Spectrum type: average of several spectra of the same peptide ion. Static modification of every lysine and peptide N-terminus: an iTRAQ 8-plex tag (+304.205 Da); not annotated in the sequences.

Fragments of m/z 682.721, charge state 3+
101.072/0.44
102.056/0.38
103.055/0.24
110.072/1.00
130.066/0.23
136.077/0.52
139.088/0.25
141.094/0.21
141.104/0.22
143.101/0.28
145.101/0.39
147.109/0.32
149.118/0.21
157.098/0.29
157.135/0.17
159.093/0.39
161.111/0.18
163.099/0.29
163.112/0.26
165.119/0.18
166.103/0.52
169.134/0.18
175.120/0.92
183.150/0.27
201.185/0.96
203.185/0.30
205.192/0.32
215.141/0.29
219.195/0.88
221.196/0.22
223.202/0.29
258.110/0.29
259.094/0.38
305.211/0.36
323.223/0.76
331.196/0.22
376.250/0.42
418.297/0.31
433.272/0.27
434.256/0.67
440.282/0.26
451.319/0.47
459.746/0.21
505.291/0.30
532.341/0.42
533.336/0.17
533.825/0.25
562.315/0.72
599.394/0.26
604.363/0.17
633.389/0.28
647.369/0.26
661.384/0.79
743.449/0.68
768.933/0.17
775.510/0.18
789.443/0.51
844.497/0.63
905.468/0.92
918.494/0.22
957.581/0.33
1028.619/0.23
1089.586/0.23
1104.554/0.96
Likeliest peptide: AGVN(+0.98)GGSGIALTGSPITLR - 0.99
Modifications: deamidation on N4 | Calculated monoisotopic mass: 2045.1424 Da | Share of listed intensity explained: 24% | From protein: Penicillin-binding protein activator LpoA (lpoA, P45464) | Residues: 487-505
Identified fragments: y1 175.120, y5 599.394, y7 743.449, y8 844.497, y9 957.581, y10 1028.619, b1 376.250, b2 433.272, b3 532.341, b4 647.369, b8 905.468, b10 1089.586, whole tag 305.211, b3 M+1 533.336

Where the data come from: The biological material was derived from Escherichia coli. Precursor fragmentation: HCD.